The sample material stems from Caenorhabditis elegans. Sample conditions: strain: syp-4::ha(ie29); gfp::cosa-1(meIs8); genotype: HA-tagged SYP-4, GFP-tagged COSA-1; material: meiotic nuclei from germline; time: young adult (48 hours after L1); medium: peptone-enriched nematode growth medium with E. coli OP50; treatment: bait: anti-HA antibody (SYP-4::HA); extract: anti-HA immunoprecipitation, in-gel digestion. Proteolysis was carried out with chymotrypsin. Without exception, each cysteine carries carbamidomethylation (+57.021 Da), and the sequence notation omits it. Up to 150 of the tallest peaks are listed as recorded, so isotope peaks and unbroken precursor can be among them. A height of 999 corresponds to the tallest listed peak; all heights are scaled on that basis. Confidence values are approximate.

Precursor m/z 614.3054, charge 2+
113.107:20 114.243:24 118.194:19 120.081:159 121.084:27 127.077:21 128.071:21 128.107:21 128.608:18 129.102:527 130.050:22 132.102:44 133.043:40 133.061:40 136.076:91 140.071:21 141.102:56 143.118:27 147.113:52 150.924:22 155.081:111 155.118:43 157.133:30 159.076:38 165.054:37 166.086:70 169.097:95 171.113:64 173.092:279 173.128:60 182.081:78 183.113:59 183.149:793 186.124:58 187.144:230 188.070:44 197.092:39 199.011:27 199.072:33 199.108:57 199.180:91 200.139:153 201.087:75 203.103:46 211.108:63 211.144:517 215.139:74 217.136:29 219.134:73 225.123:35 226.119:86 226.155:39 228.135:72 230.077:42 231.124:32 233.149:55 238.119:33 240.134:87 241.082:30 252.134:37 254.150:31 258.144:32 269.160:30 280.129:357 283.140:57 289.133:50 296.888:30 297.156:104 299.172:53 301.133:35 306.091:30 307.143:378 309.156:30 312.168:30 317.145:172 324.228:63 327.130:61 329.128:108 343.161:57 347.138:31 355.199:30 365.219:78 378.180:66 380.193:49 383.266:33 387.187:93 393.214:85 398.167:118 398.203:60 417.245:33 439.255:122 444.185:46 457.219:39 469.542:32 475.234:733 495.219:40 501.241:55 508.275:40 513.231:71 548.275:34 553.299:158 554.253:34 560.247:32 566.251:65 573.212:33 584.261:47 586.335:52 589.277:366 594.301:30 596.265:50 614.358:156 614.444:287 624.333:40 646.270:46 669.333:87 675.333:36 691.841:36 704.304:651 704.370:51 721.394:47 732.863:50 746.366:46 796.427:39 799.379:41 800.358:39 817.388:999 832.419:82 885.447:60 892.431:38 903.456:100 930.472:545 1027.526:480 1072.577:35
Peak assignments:
* 129.10 = y1-H2O
* 133.04 = C(cam) immonium
* 141.10 = internal AP-CO
* 147.11 = y1
* 169.10 = internal AP
* 173.09 = a2
* 183.15 = internal PL-CO
* 201.09 = b2
* 211.14 = internal PL
* 230.08 = internal DN
* 280.13 = b3-H2O
* 283.14 = internal NPA
* 289.13 = y2-H2O
* 307.14 = y2
* 324.23 = internal PLI
* 327.13 = internal DNP
* 329.13 = internal PAC
* 343.16 = internal IDN
* 378.18 = y3
* 393.21 = b4-H2O
* 398.17 = internal DNPA
* 439.26 = internal PLID
* 475.23 = y4
* 553.30 = internal PLIDN
* 589.28 = y5
* 704.30 = y6
* 799.38 = y7-H2O
* 800.36 = y7-NH3
* 817.39 = y7
* 832.42 = b8-H2O
* 903.46 = b9-H2O
* 930.47 = y8
* 1027.53 = y9
Leading candidate: EAPLIDNPACK
Probability: 99%
Lower-ranked matches: n/a
Formula: C52H86N14O18S
Monoisotopic mass: 1226.5965 Da
Mass error: -0.2 ppm
Intensity explained: 60%
Backbone bonds with an ion: 9 of 10
Protein: Calnexin (cnx-1, P34652)
Protein positions: 343-353
Protein's organism: Caenorhabditis elegans
Neutral mass: 1226.596 Da
Termini: one end was not made by the enzyme
Order not shown by the fragments: E1-A2